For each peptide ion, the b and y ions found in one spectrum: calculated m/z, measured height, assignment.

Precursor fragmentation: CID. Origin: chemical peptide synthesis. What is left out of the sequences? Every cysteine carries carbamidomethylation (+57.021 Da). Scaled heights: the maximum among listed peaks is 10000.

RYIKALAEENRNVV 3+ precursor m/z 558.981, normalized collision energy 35
217.13 | 78 [b3 2+]
217.15 | 78 [y2]
244.15 | 19 [y4 2+]
281.18 | 59 [b4 2+]
301.17 | 24 [y5 2+]
316.70 | 601 [b5 2+]
320.17 | 165 [b2]
331.20 | 72 [y3]
365.70 | 82 [y6 2+]
373.24 | 1416 [b6 2+]
408.76 | 338 [b7 2+]
430.22 | 61 [y7 2+]
433.26 | 1115 [b3]
465.74 | 153 [y8 2+]
473.28 | 888 [b8 2+]
487.30 | 10000 [y4]
522.28 | 158 [y9 2+]
537.80 | 622 [b9 2+]
561.35 | 327 [b4]
594.82 | 125 [b10 2+]
601.34 | 1824 [y5]
621.84 | 104 [y11 2+]
632.39 | 1038 [b5]
672.87 | 501 [b11 2+]
678.39 | 119 [y12 2+]
729.89 | 2842 [b12 2+]
730.38 | 5786 [y6]
745.47 | 521 [b6]
759.92 | 245 [y13 2+]
779.43 | 4038 [b13 2+]
816.51 | 223 [b7]
859.43 | 2291 [y7]
930.46 | 1888 [y8]
945.55 | 120 [b8]
1043.55 | 213 [y9]
1074.59 | 36 [b9]
1114.59 | 72 [y10]
1188.64 | 7 [b10]
1242.68 | 12 [y11]
1355.76 | 4 [y12]

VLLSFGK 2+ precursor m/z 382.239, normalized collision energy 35
147.11 | 13 [y1]
204.13 | 33 [y2]
213.16 | 3511 [b2]
219.62 | 2 [y4 2+]
276.16 | 56 [y5 2+]
326.24 | 398 [b3]
332.71 | 67 [y6 2+]
351.20 | 131 [y3]
413.28 | 68 [b4]
438.23 | 1083 [y4]
551.32 | 10000 [y5]
560.34 | 13 [b5]
617.37 | 15 [b6]
664.40 | 651 [y6]

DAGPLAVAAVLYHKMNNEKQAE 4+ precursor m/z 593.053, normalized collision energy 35
187.07 | 1831 [b2]
219.10 | 81 [y2]
238.13 | 17 [y4 2+]
244.09 | 900 [b3]
302.65 | 19 [y5 2+]
341.15 | 145 [b4]
347.16 | 58 [y3]
364.51 | 15 [y9 3+]
410.20 | 203 [y10 3+]
416.69 | 43 [y7 2+]
454.23 | 324 [b5]
464.55 | 250 [y11 3+]
469.60 | 84 [b14 3+]
475.25 | 137 [y4]
502.25 | 402 [y12 3+]
513.28 | 137 [b15 3+]
525.27 | 556 [b6]
535.27 | 571 [y13 3+]
558.95 | 266 [y14 3+]
604.29 | 112 [y5]
614.79 | 372 [y10 2+]
624.34 | 276 [b7]
632.32 | 133 [b18 3+]
639.33 | 169 [y17 3+]
639.85 | 10000 [b13 2+]
675.02 | 178 [b19 3+]
695.37 | 267 [b8]
696.32 | 2163 [y11 2+]
703.89 | 583 [b14 2+]
718.34 | 342 [y6]
741.38 | 772 [b21 3+]
752.06 | 402 [y21 3+]
752.86 | 1461 [y12 2+]
766.41 | 383 [b9]
769.41 | 145 [b15 2+]
802.40 | 682 [y13 2+]
826.43 | 71 [b16 2+]
832.38 | 240 [y7]
837.92 | 376 [y14 2+]
865.48 | 229 [b10]
873.44 | 1077 [y15 2+]
883.46 | 30 [b17 2+]
922.97 | 334 [y16 2+]
958.49 | 715 [y17 2+]
963.42 | 56 [y8]
978.56 | 41 [b11]
1012.03 | 16 [b19 2+]
1015.03 | 105 [y18 2+]
1063.56 | 6 [y19 2+]
1076.05 | 4 [b20 2+]
1091.52 | 12 [y9]
1141.63 | 1 [b12]
1228.57 | 2 [y10]
1278.68 | 2 [b13]

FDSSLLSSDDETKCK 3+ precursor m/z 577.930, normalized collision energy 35
218.12 | 118 [y3 2+]
263.10 | 1085 [b2]
307.14 | 82 [y2]
333.17 | 127 [y5 2+]
350.13 | 172 [b3]
390.68 | 198 [y6 2+]
435.24 | 101 [y3]
437.17 | 81 [b4]
448.19 | 152 [y7 2+]
491.71 | 425 [y8 2+]
535.23 | 1600 [y9 2+]
536.29 | 366 [y4]
550.25 | 667 [b5]
591.77 | 1312 [y10 2+]
648.31 | 1641 [y11 2+]
663.33 | 124 [b6]
665.33 | 54 [y5]
691.83 | 603 [y12 2+]
713.32 | 89 [b13 2+]
735.34 | 10000 [y13 2+]
750.37 | 141 [b7]
780.36 | 215 [y6]
792.86 | 2542 [y14 2+]
793.34 | 2542 [b14 2+]
837.40 | 26 [b8]
895.38 | 75 [y7]
952.43 | 101 [b9]
982.41 | 63 [y8]
1067.45 | 23 [b10]
1069.45 | 57 [y9]
1182.53 | 10 [y10]

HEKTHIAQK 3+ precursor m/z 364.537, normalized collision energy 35
134.06 | 25 [b2 2+]
138.09 | 169 [y2 2+]
147.11 | 1290 [y1]
198.11 | 205 [b3 2+]
230.15 | 227 [y4 2+]
267.11 | 687 [b2]
275.17 | 133 [y2]
298.68 | 1112 [y5 2+]
317.16 | 2118 [b5 2+]
346.21 | 10000 [y3]
349.20 | 3564 [y6 2+]
373.70 | 850 [b6 2+]
409.22 | 821 [b7 2+]
413.25 | 651 [y7 2+]
459.29 | 2162 [y4]
473.25 | 2219 [b8 2+]
477.77 | 825 [y8 2+]
496.25 | 81 [b4]
596.35 | 174 [y5]
817.43 | 20 [b7]

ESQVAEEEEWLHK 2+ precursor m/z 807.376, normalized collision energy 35
284.17 | 759 [y2]
345.14 | 776 [b3]
397.26 | 966 [y3]
444.21 | 699 [b4]
515.25 | 617 [b5]
550.26 | 86 [y8 2+]
583.34 | 2369 [y4]
585.77 | 544 [y9 2+]
635.31 | 768 [y10 2+]
644.29 | 872 [b6]
699.34 | 2333 [y11 2+]
712.38 | 1757 [y5]
734.32 | 353 [b12 2+]
742.85 | 2937 [y12 2+]
773.33 | 673 [b7]
841.42 | 2333 [y6]
902.37 | 575 [b8]
970.46 | 4463 [y7]
1031.42 | 893 [b9]
1099.51 | 6006 [y8]
1170.54 | 10000 [y9]
1217.50 | 869 [b10]
1269.61 | 2397 [y10]
1330.58 | 856 [b11]
1397.67 | 77 [y11]
1467.64 | 1838 [b12]
1484.70 | 27 [y12]

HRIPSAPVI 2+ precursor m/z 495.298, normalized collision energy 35
231.17 | 73 [y2]
252.66 | 2 [b4 2+]
294.17 | 523 [b2]
296.17 | 11 [b5 2+]
328.22 | 1493 [y3]
331.69 | 266 [b6 2+]
380.22 | 4053 [b7 2+]
399.26 | 181 [y4]
407.25 | 579 [b3]
429.75 | 10000 [b8 2+]
486.29 | 1230 [y5]
504.30 | 23 [b4]
583.34 | 473 [y6]
591.34 | 80 [b5]
662.37 | 3359 [b6]
696.43 | 501 [y7]
759.43 | 39 [b7]
852.53 | 121 [y8]
858.49 | 497 [b8]

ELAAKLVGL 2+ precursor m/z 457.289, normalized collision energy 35
132.10 | 1719 [y1]
189.12 | 9888 [y2]
243.13 | 1765 [b2]
257.16 | 183 [b5 2+]
265.19 | 57 [y5 2+]
288.19 | 2527 [y3]
314.17 | 481 [b3]
336.23 | 2086 [y7 2+]
385.21 | 759 [b4]
391.74 | 7280 [b8 2+]
392.77 | 3743 [y8 2+]
401.28 | 10000 [y4]
513.30 | 175 [b5]
529.37 | 3979 [y5]
600.41 | 2020 [y6]
626.39 | 392 [b6]
671.45 | 2896 [y7]
725.46 | 1539 [b7]
782.48 | 3660 [b8]
784.53 | 436 [y8]

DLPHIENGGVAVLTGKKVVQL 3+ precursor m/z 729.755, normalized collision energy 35
229.12 | 135 [b2]
260.16 | 27 [y2]
326.17 | 22 [b3]
353.18 | 19 [b6 2+]
359.23 | 187 [y3]
386.26 | 34 [y7 2+]
410.20 | 24 [b7 2+]
436.78 | 80 [y8 2+]
458.30 | 49 [y4]
463.23 | 88 [b4]
467.22 | 54 [b9 2+]
493.32 | 55 [y9 2+]
516.76 | 107 [b10 2+]
542.86 | 939 [y10 2+]
552.28 | 223 [b11 2+]
576.31 | 99 [b5]
578.38 | 49 [y11 2+]
586.39 | 128 [y5]
601.81 | 134 [b12 2+]
656.42 | 59 [y13 2+]
684.93 | 31 [y14 2+]
705.36 | 104 [b6]
714.49 | 66 [y6]
737.39 | 15 [b15 2+]
741.95 | 122 [y15 2+]
771.51 | 289 [y7]
806.48 | 528 [y16 2+]
819.40 | 20 [b7]
863.02 | 270 [y17 2+]
865.48 | 55 [b17 2+]
872.56 | 320 [y8]
876.42 | 28 [b8]
915.02 | 10000 [b18 2+]
931.55 | 300 [y18 2+]
933.44 | 63 [b9]
964.55 | 288 [b19 2+]
980.07 | 241 [y19 2+]
985.64 | 174 [y9]
1028.58 | 241 [b20 2+]
1032.51 | 122 [b10]
1036.61 | 5 [y20 2+]
1084.71 | 76 [y10]
1103.55 | 260 [b11]
1155.75 | 40 [y11]
1202.62 | 146 [b12]
1315.70 | 27 [b13]
1473.77 | 14 [b15]
1482.90 | 5 [y15]
1611.94 | 8 [y16]

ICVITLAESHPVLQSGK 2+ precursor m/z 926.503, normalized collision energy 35
274.12 | 265 [b2]
291.17 | 633 [y3]
373.19 | 1753 [b3]
419.22 | 778 [y4]
433.25 | 51 [y8 2+]
476.76 | 24 [y9 2+]
486.27 | 706 [b4]
532.31 | 2018 [y5]
541.29 | 229 [y10 2+]
562.79 | 62 [b10 2+]
576.80 | 148 [y11 2+]
587.32 | 805 [b5]
611.32 | 184 [b11 2+]
631.38 | 463 [y6]
633.35 | 280 [y12 2+]
683.87 | 703 [y13 2+]
700.41 | 867 [b6]
717.39 | 53 [b13 2+]
728.43 | 10000 [y7]
771.44 | 654 [b7]
781.42 | 347 [b14 2+]
853.45 | 343 [b16 2+]
865.49 | 3982 [y8]
869.96 | 1447 [y16 2+]
900.49 | 1154 [b8]
952.52 | 5693 [y9]
987.52 | 524 [b9]
1081.56 | 5532 [y10]
1124.58 | 2278 [b10]
1152.60 | 8135 [y11]
1221.63 | 20 [b11]
1265.68 | 3171 [y12]
1320.70 | 2064 [b12]
1366.73 | 4529 [y13]
1433.78 | 1852 [b13]
1479.82 | 1420 [y14]
1561.84 | 2206 [b14]
1578.89 | 539 [y15]
1705.89 | 166 [b16]

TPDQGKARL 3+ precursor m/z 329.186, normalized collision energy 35
132.10 | 19 [y1]
180.12 | 5 [y3 2+]
199.11 | 335 [b2]
244.17 | 53 [y4 2+]
272.68 | 101 [y5 2+]
288.20 | 76 [y2]
314.13 | 1261 [b3]
314.16 | 1261 [b6 2+]
336.71 | 789 [y6 2+]
359.24 | 300 [y3]
394.22 | 2064 [y7 2+]
427.73 | 34 [b8 2+]
442.19 | 428 [b4]
442.75 | 10000 [y8 2+]
487.34 | 65 [y4]
499.21 | 30 [b5]
544.36 | 50 [y5]
672.42 | 15 [y6]

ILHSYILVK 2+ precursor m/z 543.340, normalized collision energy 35
226.14 | 39 [b4 2+]
227.18 | 240 [b2]
246.18 | 160 [y2]
307.67 | 6 [b5 2+]
318.21 | 13 [y5 2+]
359.27 | 156 [y3]
361.73 | 6 [y6 2+]
364.21 | 902 [b6 2+]
364.23 | 902 [b3]
430.26 | 10000 [y7 2+]
451.27 | 163 [b4]
470.29 | 30 [b8 2+]
472.35 | 134 [y4]
486.80 | 1533 [y8 2+]
614.33 | 206 [b5]
635.41 | 435 [y5]
722.44 | 1903 [y6]
727.41 | 206 [b6]
840.50 | 310 [b7]
859.50 | 1672 [y7]
939.57 | 371 [b8]
972.59 | 64 [y8]

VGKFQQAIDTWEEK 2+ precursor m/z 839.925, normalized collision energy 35
276.16 | 1071 [y2]
285.19 | 654 [b3]
380.21 | 38 [b7 2+]
405.20 | 771 [y3]
432.26 | 2690 [b4]
494.27 | 77 [b9 2+]
496.24 | 44 [y8 2+]
560.27 | 1638 [y9 2+]
560.32 | 1638 [b5]
591.28 | 2242 [y4]
624.30 | 120 [y10 2+]
688.38 | 2209 [b6]
692.33 | 9028 [y5]
697.83 | 186 [y11 2+]
702.35 | 595 [b12 2+]
759.41 | 2542 [b7]
761.88 | 6934 [y12 2+]
766.87 | 1042 [b13 2+]
790.39 | 3875 [y13 2+]
807.35 | 10000 [y6]
872.50 | 3728 [b8]
920.44 | 4473 [y7]
987.53 | 6328 [b9]
991.47 | 6338 [y8]
1088.57 | 980 [b10]
1119.53 | 4529 [y9]
1247.59 | 3062 [y10]
1274.65 | 939 [b11]
1394.66 | 4771 [y11]
1403.70 | 3018 [b12]
1522.75 | 59 [y12]
1532.74 | 937 [b13]

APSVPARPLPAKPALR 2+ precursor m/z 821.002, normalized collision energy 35
256.13 | 204 [b3]
288.20 | 115 [y2]
355.20 | 947 [b4]
359.24 | 94 [y3]
388.72 | 8 [b8 2+]
433.28 | 46 [y8 2+]
452.25 | 17 [b5]
456.29 | 1772 [y4]
481.81 | 175 [y9 2+]
523.29 | 67 [b6]
529.31 | 10 [b11 2+]
559.86 | 471 [y10 2+]
584.39 | 631 [y5]
593.36 | 91 [b12 2+]
595.38 | 181 [y11 2+]
641.89 | 209 [b13 2+]
643.91 | 2844 [y12 2+]
655.42 | 163 [y6]
677.40 | 106 [b14 2+]
679.39 | 2433 [b7]
693.44 | 1843 [y13 2+]
733.95 | 257 [b15 2+]
736.96 | 3213 [y14 2+]
752.48 | 2158 [y7]
785.48 | 640 [y15 2+]
865.56 | 365 [y8]
889.53 | 1617 [b9]
962.61 | 10000 [y9]
986.58 | 136 [b10]
1057.62 | 1153 [b11]
1118.72 | 103 [y10]
1185.71 | 5332 [b12]
1189.75 | 42 [y11]
1282.76 | 89 [b13]
1286.81 | 396 [y12]
1353.80 | 288 [b14]
1385.87 | 32 [y13]
1466.88 | 3772 [b15]
1472.91 | 27 [y14]